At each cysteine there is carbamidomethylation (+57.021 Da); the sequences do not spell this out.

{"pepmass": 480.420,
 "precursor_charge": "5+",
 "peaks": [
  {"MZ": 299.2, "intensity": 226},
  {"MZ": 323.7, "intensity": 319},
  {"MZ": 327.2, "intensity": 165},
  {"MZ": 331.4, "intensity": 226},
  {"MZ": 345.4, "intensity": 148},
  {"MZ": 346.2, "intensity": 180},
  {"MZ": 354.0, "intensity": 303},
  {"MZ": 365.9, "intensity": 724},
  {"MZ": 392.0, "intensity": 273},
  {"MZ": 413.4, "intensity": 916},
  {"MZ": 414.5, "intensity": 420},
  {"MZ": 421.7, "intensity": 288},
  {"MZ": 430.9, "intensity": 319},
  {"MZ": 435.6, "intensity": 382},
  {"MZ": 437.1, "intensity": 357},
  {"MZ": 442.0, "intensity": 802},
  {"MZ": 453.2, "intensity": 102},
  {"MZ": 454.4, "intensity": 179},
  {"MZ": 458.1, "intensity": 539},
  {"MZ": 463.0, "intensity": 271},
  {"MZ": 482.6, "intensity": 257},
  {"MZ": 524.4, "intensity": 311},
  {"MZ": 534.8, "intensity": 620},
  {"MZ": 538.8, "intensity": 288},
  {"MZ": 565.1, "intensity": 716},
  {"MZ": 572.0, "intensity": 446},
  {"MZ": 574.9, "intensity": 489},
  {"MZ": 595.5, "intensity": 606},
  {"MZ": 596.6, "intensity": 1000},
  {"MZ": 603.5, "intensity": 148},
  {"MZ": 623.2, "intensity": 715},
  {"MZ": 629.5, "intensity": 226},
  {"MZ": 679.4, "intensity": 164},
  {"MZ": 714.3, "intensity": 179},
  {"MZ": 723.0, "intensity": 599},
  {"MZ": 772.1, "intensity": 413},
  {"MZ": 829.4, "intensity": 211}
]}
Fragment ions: none made
Possible peptides: no peptide assigned
Neutral mass: 2397.064 Da

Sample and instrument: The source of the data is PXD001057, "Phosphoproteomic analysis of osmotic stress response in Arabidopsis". Sampled organism(s): Arabidopsis thaliana. The instrument used was LTQ Orbitrap. Fragment masses are of low resolution, good to about 0.5 m/z.